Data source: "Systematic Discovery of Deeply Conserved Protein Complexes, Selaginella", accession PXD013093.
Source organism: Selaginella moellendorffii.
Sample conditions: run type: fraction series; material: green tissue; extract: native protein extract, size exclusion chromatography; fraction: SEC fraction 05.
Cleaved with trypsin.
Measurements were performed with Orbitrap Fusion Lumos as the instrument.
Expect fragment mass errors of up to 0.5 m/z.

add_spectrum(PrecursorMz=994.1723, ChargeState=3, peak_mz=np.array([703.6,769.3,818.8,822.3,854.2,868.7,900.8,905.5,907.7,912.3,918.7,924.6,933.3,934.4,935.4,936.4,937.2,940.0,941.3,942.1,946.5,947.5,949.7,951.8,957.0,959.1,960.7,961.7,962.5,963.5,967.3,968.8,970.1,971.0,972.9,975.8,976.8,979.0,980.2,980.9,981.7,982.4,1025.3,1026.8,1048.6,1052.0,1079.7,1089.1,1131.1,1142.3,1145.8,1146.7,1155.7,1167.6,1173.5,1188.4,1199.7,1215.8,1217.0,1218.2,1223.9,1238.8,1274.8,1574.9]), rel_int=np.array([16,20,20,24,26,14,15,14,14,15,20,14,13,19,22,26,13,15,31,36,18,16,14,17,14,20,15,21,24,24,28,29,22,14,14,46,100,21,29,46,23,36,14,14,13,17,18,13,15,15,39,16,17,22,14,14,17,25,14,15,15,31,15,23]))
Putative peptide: unidentified